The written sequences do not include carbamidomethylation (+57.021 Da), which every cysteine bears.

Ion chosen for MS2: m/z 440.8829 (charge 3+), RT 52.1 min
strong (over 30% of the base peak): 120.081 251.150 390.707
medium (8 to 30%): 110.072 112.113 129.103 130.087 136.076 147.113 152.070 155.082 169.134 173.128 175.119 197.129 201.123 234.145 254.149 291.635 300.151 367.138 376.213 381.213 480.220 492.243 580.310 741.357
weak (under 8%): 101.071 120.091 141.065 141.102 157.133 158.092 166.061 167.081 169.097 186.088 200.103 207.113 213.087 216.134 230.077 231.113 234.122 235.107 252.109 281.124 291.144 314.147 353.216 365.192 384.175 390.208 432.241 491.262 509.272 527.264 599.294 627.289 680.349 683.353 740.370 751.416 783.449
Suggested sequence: LHNDFNAQFSK
Certainty: confident
Alternatives: none found
Monoisotopic mass: 1319.6258 Da; Precursor mass error: +0.8 ppm; Matched intensity: 54%; Protein match: Ubiquitin carboxyl-terminal hydrolase (usp-5, A0A8D9I6U5); Neutral mass: 1319.627 Da
Assignments: 101.071: imm Q, 110.072: imm H, 120.081: imm F, 129.103: y1-H2O, 130.087: y1-NH3, 147.113: y1, 158.092: int(NA-CO), 186.088: int(NA), 200.103: int(AQ), 207.113: int(FS-CO), 216.134: y2-H2O, 230.077: int(ND), 234.145: y2, 235.107: int(FS), 251.150: b2, 252.109: int(HN), 314.147: b5++, 365.192: b3, 367.138: int(HND), 381.213: y3, 480.220: b4, 491.262: y4-H2O, 492.243: y4-NH3, 509.272: y4, 580.310: y5, 599.294: a5, 627.289: b5

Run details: The study covers Caenorhabditis elegans and Homo sapiens. Proteolytic enzyme: trypsin. How were the spectra acquired? On Q Exactive HF, using HCD.